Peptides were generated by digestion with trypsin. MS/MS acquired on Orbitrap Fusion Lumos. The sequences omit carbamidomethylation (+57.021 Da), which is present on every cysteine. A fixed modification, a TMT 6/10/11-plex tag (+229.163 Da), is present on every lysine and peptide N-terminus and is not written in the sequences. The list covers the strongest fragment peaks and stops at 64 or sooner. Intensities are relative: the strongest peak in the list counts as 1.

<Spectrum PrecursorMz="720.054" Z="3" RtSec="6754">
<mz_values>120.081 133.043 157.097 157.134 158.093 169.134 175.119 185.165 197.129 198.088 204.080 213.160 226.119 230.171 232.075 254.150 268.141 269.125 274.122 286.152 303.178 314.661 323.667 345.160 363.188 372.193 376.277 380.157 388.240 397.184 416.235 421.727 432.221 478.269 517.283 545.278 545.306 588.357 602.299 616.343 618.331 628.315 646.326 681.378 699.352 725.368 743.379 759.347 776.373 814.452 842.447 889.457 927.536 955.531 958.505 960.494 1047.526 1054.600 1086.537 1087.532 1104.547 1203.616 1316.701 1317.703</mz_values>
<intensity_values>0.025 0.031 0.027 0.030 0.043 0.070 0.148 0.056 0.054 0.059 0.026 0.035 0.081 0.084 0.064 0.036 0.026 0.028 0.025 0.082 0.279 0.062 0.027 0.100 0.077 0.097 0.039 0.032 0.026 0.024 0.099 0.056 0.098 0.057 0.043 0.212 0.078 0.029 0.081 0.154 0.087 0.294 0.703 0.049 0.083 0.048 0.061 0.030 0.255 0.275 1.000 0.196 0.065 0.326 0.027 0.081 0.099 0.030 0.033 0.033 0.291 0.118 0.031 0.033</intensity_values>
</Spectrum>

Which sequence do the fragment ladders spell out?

From precursor m/z 720.054 and charge 3+, the neutral mass comes to 2157.140 Da.

From the C-terminus, the y series, with water plus one proton (19.018) as its origin:
y1 175.119: +156.101 = R
y2 303.178: +128.059 = Q
y3 432.221: +129.043 = E
y4 545.306: +113.085 = L/I
y5 616.343: +71.037 = A
y6 776.373: +160.030 = C(+57.02)
y7 889.457: +113.084 = L/I
y8 960.494: +71.037 = A
y9 1047.526: +87.032 = S
y10 1104.547: +57.021 = G
y11 1203.616: +99.069 = V
y12 1316.701: +113.085 = L/I
Remaining mass between the last y ion and MH+: 841.45 = an unassigned stretch

b-ion series, N-terminus onward, starting at 1.007 (a proton):
b(n) 416.235: +415.228 = a mass that would fit W, or A + D, or E + G, after taking off the terminal +229.16
b(n) 545.278: +129.043 = E
b(n) 646.326: +101.048 = T
b(n) 743.379: +97.053 = P
b(n) 842.447: +99.068 = V
b(n) 955.531: +113.084 = L/I
b(n) 1054.600: +99.069 = V

Partial sequence: (415.228 Da)ETPVLVGSALCALEQR. L stands for leucine or isoleucine, which have the same mass.

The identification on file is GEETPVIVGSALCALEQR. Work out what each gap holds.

- (tmt)-GE: calculated 415.227, observed 415.228
Peptide mass: 2157.130 Da (calculated).

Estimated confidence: 0.99
Ion assignments:
- 133.043: imm. C(cam)
- 157.097: int. VG
- 158.093: y1-NH3
- 169.134: int. PV-CO
- 175.119: y1
- 185.165: int. VI-CO
- 197.129: int. PV
- 204.080: int. CA-CO
- 213.160: int. VI
- 230.171: whole tag
- 232.075: int. CA
- 274.122: int. LC
- 286.152: y2-NH3
- 303.178: y2
- 345.160: int. ALC
- 388.240: a2
- 416.235: b2
- 432.221: y3
- 517.283: a3
- 545.278: b3
- 545.306: y4
- 616.343: y5
- 618.331: a4
- 628.315: b4-H2O
- 646.326: b4
- 725.368: b5-H2O
- 743.379: b5
- 759.347: y6-NH3
- 776.373: y6
- 814.452: a6
- 842.447: b6
- 889.457: y7
- 927.536: a7
- 955.531: b7
- 960.494: y8
- 1047.526: y9
- 1054.600: b8
- 1086.537: y10-H2O
- 1087.532: y10-NH3
- 1104.547: y10
- 1203.616: y11
- 1316.701: y12
- 1317.703: y12 13C